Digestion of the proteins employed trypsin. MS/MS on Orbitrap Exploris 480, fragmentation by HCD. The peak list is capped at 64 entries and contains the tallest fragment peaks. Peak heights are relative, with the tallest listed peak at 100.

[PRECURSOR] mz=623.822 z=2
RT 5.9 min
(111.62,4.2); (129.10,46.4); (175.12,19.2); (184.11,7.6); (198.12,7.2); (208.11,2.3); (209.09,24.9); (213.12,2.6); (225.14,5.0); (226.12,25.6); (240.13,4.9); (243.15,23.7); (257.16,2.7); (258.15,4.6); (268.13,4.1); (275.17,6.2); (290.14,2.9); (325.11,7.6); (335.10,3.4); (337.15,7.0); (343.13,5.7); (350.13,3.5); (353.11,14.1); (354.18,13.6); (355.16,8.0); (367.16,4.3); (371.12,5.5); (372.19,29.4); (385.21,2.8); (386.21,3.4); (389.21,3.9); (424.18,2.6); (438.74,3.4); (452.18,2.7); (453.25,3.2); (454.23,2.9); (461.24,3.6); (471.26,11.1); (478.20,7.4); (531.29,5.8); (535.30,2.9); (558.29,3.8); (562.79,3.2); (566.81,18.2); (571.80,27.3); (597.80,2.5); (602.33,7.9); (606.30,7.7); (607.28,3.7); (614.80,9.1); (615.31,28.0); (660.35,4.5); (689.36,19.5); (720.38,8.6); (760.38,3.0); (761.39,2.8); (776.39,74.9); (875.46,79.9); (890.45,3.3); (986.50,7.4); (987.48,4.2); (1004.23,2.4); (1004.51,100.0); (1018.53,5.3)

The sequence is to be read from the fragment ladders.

The precursor appears at m/z 623.822 with charge 2+; its neutral mass is 1245.629 Da.

y ions: C-terminus first, starting mass water plus a proton (19.018):
y1 175.12: +156.10 = R
y2 290.14: +115.02 = D
y4 531.29: +241.15 = possibly L/I + Q
y5 602.33: +71.04 = A
y6 689.36: +87.03 = S
y7 776.39: +87.03 = S
y8 875.46: +99.07 = V
y9 1004.51: +129.05 = E
From the last y ion up to MH+: 242.13 = possibly E + L/I, or K + N

b ladder as read from the N-terminus, with a proton (1.007) as the base:
b2 243.15: +242.14 = possibly E + L/I, or K + N
b3 372.19: +129.04 = E
b4 471.26: +99.07 = V
b5 558.29: +87.03 = S

From these steps alone: [242.14]EVSSA[241.15]DR.

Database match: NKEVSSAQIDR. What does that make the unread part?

242.14: NK, 242.138 by calculation
241.15: QI, 241.143 by calculation
The peptide's calculated mass is 1245.631 Da.

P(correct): 0.90
Fragment ions: y9 1004.51; y8 875.46; y7 776.39; b3 372.19; p-17^2 615.31; b2-17 226.12; b2 243.15; y6 689.36; y1 175.12; y10^2 566.81; b3-18 354.18; b4 471.26; b3-17 355.16; y5 602.33; y9-18 986.50; y4 531.29; b2-18 225.14; int KE-18 240.13; int KE 258.15; y9-17 987.48; b5 558.29; y3-17 386.21; b4-18 453.25; y2 290.14; b4-17 454.23